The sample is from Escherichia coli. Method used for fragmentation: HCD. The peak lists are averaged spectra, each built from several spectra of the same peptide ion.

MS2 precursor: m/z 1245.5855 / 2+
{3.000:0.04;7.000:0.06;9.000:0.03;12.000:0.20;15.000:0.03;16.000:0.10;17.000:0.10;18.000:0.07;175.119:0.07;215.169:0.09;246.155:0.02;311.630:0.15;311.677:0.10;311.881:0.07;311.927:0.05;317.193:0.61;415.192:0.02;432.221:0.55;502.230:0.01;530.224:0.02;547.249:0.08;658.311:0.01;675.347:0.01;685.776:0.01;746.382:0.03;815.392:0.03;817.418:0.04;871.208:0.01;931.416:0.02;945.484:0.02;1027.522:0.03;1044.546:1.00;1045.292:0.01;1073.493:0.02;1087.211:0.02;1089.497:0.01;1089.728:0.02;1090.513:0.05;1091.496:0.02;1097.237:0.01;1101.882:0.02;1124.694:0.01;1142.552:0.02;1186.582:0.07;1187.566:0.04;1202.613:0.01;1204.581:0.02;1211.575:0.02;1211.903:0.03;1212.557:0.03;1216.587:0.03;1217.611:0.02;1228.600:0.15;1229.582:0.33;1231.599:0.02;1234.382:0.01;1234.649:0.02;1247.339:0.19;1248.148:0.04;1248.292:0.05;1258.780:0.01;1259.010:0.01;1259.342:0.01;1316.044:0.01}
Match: DQLSNDVNAMRSDVQAAKDDAAR (confidence 0.90)
Molecular formula: C98H164N34O40S; Theoretical neutral mass: 2489.1565 Da; Explained intensity: 60%; Bonds covered: 10 of 22; Residues the ladder does not order: D1-D13
Fragment annotation:
- y1, 175.119
- y2, 246.155
- y3, 317.193
- y4-17, 415.192
- y4, 432.221
- y5-17, 530.224
- y5, 547.249
- y6-17, 658.311
- y6, 675.347
- y7, 746.382
- y8, 817.418
- y9, 945.484
- y10-17, 1027.522
- y10, 1044.546
- y11-17, 1142.552
- y12-18, 1228.600
- y12-17, 1229.582